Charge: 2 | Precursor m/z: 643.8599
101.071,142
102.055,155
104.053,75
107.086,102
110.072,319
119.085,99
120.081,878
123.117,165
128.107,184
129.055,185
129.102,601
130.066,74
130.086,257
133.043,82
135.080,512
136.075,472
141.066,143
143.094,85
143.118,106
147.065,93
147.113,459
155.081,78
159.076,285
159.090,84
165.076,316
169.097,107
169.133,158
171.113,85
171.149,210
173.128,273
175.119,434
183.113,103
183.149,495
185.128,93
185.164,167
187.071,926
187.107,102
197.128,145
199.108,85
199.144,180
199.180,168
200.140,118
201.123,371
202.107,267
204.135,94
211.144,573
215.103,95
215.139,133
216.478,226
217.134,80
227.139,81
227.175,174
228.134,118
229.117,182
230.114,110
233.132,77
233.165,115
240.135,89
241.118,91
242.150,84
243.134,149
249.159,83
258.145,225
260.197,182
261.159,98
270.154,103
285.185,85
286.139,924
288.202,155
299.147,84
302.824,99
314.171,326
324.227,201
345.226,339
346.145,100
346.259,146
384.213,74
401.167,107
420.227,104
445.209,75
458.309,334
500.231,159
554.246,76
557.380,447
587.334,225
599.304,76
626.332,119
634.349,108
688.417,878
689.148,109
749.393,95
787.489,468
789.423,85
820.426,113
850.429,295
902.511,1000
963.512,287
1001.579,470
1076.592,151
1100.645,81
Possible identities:
1. GEVVDVMVIGRL: high
Modifications: none
Monoisotopic mass: 1285.7064 Da
Error: -0.9 ppm
Intensity explained: 34%
Cleavages seen: 9 of 11
Protein's organism: Mus musculus
Matched peaks: 102.055 -> imm. E | 104.053 -> imm. M | 159.076 -> a2 | 187.071 -> b2 | 258.145 -> a3 | 286.139 -> b3 | 288.202 -> y2 | 314.171 -> internal-VVD | 345.226 -> y3 | 346.145 -> internal-DVM | 445.209 -> internal-VDVM | 458.309 -> y4 | 500.231 -> b5 | 557.380 -> y5 | 599.304 -> b6 | 688.417 -> y6 | 787.489 -> y7 | 902.511 -> y8 | 1001.579 -> y9 | 1100.645 -> y10

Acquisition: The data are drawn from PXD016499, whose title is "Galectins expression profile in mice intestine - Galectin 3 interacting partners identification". Derived from Mus musculus. Sample conditions: strain: C57BL/6; material: jejunum enterocytes. The protease here was trypsin. Fragmentation was done with HCD.